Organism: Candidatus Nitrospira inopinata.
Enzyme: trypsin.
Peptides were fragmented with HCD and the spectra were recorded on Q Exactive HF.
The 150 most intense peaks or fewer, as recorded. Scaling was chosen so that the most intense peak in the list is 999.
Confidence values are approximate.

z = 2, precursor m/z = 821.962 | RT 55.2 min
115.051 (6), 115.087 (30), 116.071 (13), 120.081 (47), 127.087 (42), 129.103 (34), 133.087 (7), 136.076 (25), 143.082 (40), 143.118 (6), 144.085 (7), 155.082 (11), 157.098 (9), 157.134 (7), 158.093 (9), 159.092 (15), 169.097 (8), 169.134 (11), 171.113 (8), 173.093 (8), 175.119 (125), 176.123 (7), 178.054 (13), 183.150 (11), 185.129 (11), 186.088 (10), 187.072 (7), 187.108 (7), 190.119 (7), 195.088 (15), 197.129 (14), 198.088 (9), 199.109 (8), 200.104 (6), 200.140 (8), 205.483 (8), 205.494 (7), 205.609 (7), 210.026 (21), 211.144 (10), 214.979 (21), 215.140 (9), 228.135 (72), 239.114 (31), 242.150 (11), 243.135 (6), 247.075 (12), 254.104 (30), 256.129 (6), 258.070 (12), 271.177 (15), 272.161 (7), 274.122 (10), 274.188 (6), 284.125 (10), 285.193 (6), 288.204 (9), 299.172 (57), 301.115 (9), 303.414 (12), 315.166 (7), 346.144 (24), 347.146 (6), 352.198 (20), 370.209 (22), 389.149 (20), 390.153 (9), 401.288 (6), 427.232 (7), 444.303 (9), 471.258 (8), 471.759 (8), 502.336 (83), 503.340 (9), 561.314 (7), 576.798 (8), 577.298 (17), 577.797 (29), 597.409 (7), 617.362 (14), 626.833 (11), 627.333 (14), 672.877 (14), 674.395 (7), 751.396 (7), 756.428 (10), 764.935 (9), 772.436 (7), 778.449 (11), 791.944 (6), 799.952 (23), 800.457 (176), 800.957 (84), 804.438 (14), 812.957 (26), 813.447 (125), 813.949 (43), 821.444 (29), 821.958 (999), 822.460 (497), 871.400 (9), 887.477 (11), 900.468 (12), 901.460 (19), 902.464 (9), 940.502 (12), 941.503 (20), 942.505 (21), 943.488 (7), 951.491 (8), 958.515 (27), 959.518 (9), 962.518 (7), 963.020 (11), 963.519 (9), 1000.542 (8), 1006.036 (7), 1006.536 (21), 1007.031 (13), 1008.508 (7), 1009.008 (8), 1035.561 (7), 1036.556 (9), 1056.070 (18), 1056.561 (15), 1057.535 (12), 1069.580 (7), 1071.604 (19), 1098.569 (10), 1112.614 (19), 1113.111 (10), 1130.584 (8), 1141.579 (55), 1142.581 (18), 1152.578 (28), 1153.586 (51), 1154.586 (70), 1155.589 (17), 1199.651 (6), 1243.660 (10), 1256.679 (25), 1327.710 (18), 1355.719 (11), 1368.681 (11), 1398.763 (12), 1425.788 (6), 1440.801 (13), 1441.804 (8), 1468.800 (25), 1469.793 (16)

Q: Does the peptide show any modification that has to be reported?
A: Yes, specifically carbamylation on the N-terminus.

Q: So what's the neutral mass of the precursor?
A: 1641.909 Da. Working: subtract the proton mass 1.00728 from the m/z, then multiply by 2.

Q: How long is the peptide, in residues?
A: 15 residues.

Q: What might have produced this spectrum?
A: {"(carb)-ALAAGQIAMRDTLLR": "strong"}

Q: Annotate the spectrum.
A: [(115.051, "b1"), (158.093, "y1-NH3"), (175.119, "y1"), (176.123, "y1 isotope"), (200.104, "AAG internal"), (200.140, "a2"), (228.135, "b2"), (271.177, "a3"), (288.204, "y2"), (299.172, "b3"), (352.198, "b4-H2O"), (370.209, "b4"), (401.288, "y3"), (427.232, "b5"), (502.336, "y4"), (503.340, "y4 isotope"), (617.362, "y5"), (672.877, "y12++"), (764.935, "y14++"), (812.957, "precursor-H2O++"), (813.447, "precursor-NH3++"), (813.949, "precursor-NH3++ isotope"), (821.958, "precursor++"), (822.460, "precursor++ isotope"), (887.477, "y7-NH3"), (958.515, "y8-NH3"), (959.518, "y8-NH3 isotope"), (1071.604, "y9-NH3"), (1141.579, "b11"), (1142.581, "b11 isotope"), (1199.651, "y10-NH3"), (1256.679, "y11-NH3"), (1327.710, "y12-NH3"), (1355.719, "b13"), (1398.763, "y13-NH3"), (1440.801, "a14"), (1441.804, "a14 isotope"), (1468.800, "b14"), (1469.793, "b14 isotope")]